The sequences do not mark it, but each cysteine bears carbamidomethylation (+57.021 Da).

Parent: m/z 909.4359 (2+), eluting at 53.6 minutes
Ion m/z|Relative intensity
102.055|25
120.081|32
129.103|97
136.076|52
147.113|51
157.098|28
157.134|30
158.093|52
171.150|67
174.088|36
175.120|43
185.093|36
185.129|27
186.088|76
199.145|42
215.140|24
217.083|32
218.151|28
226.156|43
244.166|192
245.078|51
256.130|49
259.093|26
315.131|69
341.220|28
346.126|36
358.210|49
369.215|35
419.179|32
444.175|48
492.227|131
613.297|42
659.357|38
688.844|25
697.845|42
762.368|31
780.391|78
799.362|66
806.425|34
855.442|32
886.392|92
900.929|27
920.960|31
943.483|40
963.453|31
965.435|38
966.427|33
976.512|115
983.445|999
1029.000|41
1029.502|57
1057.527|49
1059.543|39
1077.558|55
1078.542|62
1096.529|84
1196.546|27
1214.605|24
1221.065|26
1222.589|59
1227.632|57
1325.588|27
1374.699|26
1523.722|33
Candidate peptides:
#1 NAEEFGLNHFGMLNPK, firm, 99%
PTMs: none
Backbone bonds with an ion: 11 of 15
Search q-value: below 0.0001
Neutral mass: 1816.857 Da
Stretches of unproven order: N1-A2, G6-L7, G11-L13
Peaks accounted for:
| m/z | ion |
|---|---|
| 244.17 | y2 |
| 129.10 | y1-H2O |
| 186.09 | b2 |
| 315.13 | b3 |
| 1227.63 | y11 |
| 158.09 | a2 |
| 147.11 | y1 |
| 358.21 | y3 |
| 1057.53 | y9 |
| 444.18 | b4 |
| 226.16 | y2-H2O |
| 943.48 | y8 |
| 659.36 | y6 |
| 806.43 | y7 |
| 120.08 | imm(F) |
| 900.93 | parent-NH3++ |
| 1374.70 | y12 |
| 102.06 | imm(E) |

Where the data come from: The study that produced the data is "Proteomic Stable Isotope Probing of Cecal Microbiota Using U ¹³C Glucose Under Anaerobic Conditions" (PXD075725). Conditions of this sample: organism: mouse cecal microbiota; treatment: 100% U-13C glucose labelling; medium: deoxygenated M9 medium with 0.3 g/L sodium thioglycolate; setting: anaerobic incubation. Proteolysis: trypsin. For these measurements the instrument was Orbitrap Fusion Lumos and fragmentation was done by HCD.